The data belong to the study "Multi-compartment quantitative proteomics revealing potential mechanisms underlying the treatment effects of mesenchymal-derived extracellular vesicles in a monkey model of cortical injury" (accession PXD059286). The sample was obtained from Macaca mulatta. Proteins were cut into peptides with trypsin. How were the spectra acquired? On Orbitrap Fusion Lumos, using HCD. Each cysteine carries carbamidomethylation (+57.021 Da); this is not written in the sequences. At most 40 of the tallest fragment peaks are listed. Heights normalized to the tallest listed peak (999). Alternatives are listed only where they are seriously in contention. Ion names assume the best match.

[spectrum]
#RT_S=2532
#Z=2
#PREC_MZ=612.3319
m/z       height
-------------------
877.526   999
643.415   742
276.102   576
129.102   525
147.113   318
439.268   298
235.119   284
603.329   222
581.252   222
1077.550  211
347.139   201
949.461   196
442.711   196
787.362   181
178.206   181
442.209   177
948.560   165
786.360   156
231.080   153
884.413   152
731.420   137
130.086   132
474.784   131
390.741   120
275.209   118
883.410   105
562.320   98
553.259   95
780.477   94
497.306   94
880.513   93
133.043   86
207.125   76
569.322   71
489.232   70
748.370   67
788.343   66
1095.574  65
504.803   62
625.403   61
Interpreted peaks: y1 +K = 147.113; y2 +K = 275.209; y6 = 643.415; y7 +H = 780.477; y7++ = 390.741; y8 +P = 877.526; y8++ = 439.268; y9 +A = 948.560; y9++ = 474.784; b3 +SGM = 276.102; b4 +A = 347.139; b6 +PH = 581.252; b10 = 949.461; b11 +K = 1077.550; y1-H2O = 129.102; y1-NH3 = 130.086; y6-H2O = 625.403; a6 = 553.259; parent-H2O++ = 603.329; int PH-CO = 207.125; int PH = 235.119; int PSLAK = 497.306
Peptide call: SGMAPHPSLAKK (very strong)
Elemental formula: C53H90N16O15S | Monoisotopic mass: 1222.6492 Da | Matched intensity: 74% | Peptide ends: one end was not made by the enzyme